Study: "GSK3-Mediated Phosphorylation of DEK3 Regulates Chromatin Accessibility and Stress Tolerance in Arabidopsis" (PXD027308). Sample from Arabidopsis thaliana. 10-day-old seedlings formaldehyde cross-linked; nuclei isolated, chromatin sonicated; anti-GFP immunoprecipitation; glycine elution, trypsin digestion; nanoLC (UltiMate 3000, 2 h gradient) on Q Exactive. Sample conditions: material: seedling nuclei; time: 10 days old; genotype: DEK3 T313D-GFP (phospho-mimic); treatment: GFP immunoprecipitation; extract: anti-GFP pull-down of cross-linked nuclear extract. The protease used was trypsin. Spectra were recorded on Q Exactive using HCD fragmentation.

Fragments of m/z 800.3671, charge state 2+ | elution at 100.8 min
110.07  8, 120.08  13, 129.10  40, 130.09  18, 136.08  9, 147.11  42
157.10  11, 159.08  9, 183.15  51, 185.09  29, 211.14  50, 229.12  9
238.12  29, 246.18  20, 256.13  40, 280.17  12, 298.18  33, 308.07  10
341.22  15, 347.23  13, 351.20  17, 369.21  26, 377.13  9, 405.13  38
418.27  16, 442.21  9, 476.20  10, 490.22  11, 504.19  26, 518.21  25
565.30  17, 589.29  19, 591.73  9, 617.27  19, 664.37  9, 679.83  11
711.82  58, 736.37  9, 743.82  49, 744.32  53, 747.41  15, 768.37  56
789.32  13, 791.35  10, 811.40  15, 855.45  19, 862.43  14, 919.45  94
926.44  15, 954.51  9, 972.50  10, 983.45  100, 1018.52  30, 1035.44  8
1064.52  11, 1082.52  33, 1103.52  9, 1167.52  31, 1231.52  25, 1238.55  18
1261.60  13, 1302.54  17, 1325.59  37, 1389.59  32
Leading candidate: LPSAC[+45.9877]VGDM[+15.9949]VM[+15.9949]ATVK
Posterior probability: 0.90
Precursor neutral mass: 1598.720 Da
Ion assignments:
129.10 → y_1-H2O
130.09 → y_1-NH3
147.11 → y_1
157.10 → internal VG
159.08 → internal SA
183.15 → a_2
185.09 → internal PS
211.14 → b_2
238.12 → internal PSA-H2O
246.18 → y_2
256.13 → internal PSA
280.17 → b_3-H2O
298.18 → b_3
308.07 → internal SAC[+45.9877]
341.22 → a_4
347.23 → y_3
351.20 → b_4-H2O
369.21 → b_4
377.13 → internal AC[+45.9877]VG
405.13 → internal PSAC[+45.9877]
418.27 → y_4
490.22 → a_5
504.19 → internal PSAC[+45.9877]V
518.21 → b_5
565.30 → y_5
589.29 → a_6
617.27 → b_6
664.37 → y_6
711.82 → y_14-CH4SO(2+)
743.82 → y_14(2+)
744.32 → y_14(2+)+i
747.41 → y_7-CH4SO
768.37 → parent-CH4SO(2+)
789.32 → b_8
811.40 → y_7
862.43 → y_8-CH4SO
919.45 → y_9-CH4SO
926.44 → y_8
983.45 → y_9
1018.52 → y_10-CH4SO
1082.52 → y_10
1167.52 → y_11-CH4SO
1231.52 → y_11
1238.55 → y_12-CH4SO
1302.54 → y_12
1325.59 → y_13-CH4SO
1389.59 → y_13